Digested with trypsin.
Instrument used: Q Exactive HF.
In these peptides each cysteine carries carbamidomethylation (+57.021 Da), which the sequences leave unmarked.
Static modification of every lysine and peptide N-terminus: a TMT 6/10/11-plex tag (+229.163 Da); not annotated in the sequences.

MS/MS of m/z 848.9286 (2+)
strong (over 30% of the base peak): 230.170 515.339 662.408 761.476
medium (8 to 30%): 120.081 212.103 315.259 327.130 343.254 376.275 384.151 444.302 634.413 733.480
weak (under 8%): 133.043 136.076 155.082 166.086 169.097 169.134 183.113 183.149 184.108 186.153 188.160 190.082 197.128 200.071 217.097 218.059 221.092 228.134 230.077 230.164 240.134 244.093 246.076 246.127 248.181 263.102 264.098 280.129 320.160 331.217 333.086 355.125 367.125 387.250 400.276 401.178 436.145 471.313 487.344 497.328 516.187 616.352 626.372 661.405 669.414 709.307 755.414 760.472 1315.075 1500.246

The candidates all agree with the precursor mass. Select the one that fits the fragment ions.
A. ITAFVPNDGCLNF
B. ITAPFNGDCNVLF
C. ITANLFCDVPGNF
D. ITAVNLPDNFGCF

Candidate A. b and y ions matched to peaks: 7 for A, 4 for B, 5 for C and 4 for D.

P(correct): 0.99
Peak annotations:
166.086 → y1 +F
280.129 → y2 +N
343.254 → b1 +I
444.302 → b2 +T
515.339 → b3 +A
662.408 → b4 +F
761.476 → b5 +V
263.102 → y2-NH3
497.328 → b3-H2O
315.259 → a1
487.344 → a3
634.413 → a4
733.480 → a5
169.134 → internal VP-CO
184.108 → internal PN-CO
197.128 → internal VP
212.103 → internal PN
218.059 → internal GC
228.134 → internal LN
230.077 → internal ND
320.160 → internal TAF
327.130 → internal PND
333.086 → internal DGC
384.151 → internal PNDG
120.081 → immonium F
133.043 → immonium C(cam)
230.170 → intact tag